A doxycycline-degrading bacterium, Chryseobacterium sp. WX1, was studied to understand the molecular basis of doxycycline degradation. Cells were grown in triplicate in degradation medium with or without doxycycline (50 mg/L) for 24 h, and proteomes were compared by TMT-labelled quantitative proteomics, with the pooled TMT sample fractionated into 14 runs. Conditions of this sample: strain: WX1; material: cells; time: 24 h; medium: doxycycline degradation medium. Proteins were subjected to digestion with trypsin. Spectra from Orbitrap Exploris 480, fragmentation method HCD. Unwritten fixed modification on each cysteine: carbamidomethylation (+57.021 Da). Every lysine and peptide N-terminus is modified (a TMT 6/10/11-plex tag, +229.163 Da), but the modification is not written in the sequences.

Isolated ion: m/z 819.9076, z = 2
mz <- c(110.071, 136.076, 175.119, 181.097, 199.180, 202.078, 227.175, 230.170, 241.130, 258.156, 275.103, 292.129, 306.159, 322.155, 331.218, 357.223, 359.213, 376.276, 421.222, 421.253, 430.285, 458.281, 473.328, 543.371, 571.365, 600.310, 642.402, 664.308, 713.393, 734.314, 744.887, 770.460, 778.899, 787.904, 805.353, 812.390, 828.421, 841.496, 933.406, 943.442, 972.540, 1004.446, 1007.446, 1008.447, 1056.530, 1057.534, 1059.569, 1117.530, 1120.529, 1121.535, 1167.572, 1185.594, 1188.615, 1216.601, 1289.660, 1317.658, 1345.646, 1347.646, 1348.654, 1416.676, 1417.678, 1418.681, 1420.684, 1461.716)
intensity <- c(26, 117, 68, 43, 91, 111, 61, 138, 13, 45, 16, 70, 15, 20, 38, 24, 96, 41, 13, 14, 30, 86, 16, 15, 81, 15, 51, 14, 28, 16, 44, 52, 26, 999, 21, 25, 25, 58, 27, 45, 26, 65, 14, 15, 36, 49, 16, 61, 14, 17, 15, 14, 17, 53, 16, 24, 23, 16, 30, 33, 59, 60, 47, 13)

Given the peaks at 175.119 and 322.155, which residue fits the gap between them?
Measured gap 147.036 versus residue mass 147.035: a match to methionine (M) with oxidation.

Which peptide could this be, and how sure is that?
EVIAQAMSEEM[Oxidation]R
Confidence: very strong, 99%

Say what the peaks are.
precursor-CH4SO²⁺ = 787.904; intact tag = 230.170; b1 = 359.213; b2 = 458.281; b3 = 571.365; y1 = 175.119; y9-CH4SO = 1004.446; y10-CH4SO = 1117.530; b6 = 841.496; y11-CH4SO = 1216.601; b5 = 770.460; b4 = 642.402; y2-CH4SO = 258.156; a1 = 331.218; a2 = 430.285; y8-CH4SO = 933.406; b7 = 972.540; b10 = 1317.658; y7-CH4SO = 805.353; y2 = 322.155; b9 = 1188.615; b8 = 1059.569; y6-CH4SO = 734.314; a10 = 1289.660; a3 = 543.371

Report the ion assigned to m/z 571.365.
m/z: 571.365 | Ion: b3 | Description: the first 3 residues (EVI), charge 1+

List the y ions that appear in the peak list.
y1 and y2.

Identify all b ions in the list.
b1, b2, b3, b4, b5, b6, b7, b8, b9 and b10.

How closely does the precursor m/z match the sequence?
That is an error of +3.1 ppm, since the calculated m/z is 819.9051.